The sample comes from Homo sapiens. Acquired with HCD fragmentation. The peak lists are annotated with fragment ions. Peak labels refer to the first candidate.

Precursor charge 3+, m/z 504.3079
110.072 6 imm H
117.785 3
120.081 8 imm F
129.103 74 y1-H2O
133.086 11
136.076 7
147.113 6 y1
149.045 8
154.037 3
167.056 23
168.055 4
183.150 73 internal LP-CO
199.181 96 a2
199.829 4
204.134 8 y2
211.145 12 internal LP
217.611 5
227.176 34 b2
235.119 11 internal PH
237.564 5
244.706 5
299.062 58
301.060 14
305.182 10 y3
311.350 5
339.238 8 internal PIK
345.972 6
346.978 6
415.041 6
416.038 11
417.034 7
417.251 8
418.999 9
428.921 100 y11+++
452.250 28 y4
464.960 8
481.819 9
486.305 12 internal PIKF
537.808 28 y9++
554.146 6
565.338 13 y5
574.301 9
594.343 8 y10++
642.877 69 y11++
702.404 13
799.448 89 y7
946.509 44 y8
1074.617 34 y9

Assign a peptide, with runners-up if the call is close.
ILPIKFPHLFTGK, 0.99